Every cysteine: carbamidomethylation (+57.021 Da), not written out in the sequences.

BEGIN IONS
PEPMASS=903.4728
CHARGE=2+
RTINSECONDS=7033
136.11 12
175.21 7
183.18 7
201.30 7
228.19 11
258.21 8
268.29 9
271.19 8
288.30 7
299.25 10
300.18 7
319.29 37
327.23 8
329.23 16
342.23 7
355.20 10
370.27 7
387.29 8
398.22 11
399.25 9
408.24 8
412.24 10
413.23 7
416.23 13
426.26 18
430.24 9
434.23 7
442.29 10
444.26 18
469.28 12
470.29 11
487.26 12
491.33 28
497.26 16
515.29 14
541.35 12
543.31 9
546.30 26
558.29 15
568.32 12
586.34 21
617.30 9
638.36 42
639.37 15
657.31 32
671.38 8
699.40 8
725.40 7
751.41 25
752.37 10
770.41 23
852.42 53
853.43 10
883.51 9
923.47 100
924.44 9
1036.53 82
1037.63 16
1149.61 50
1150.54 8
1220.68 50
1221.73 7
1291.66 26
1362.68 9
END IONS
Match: AGVTDAAALLATLFGDSGR
Match probability: 0.99
Formula: C78H128N22O27; Monoisotopic mass: 1804.9319 Da; Explained intensity: 72%; Backbone bonds with an ion: 15 of 18; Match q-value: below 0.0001; Measured neutral mass: 1804.931 Da
Fragment annotation:
m/z 175.21: y1
m/z 319.29: y3
m/z 434.23: y4
m/z 491.33: y5
m/z 638.36: y6
m/z 751.41: y7
m/z 852.42: y8
m/z 923.47: y9
m/z 1036.53: y10
m/z 1149.61: y11
m/z 1220.68: y12
m/z 1291.66: y13
m/z 1362.68: y14
m/z 228.19: b3
m/z 329.23: b4
m/z 444.26: b5
m/z 515.29: b6
m/z 586.34: b7
m/z 657.31: b8
m/z 770.41: b9
m/z 883.51: b10
m/z 426.26: b5-H2O
m/z 497.26: b6-H2O
m/z 568.32: b7-H2O
m/z 487.26: a6
m/z 558.29: a7
m/z 416.23: a5 or y4-H2O
m/z 752.37: y7 13C
m/z 853.43: y8 13C
m/z 924.44: y9 13C
m/z 1150.54: y11 13C
m/z 1221.73: y12 13C

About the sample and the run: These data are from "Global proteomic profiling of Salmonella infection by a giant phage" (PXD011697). Experimental condition: organism: Salmonella enterica serovar Typhimurium; material: cells; medium: M9CA medium with glucose. Proteins were proteolysed with trypsin. Spectrometer: Orbitrap Fusion Lumos. MS2 resolution: low (0.5 m/z tolerance).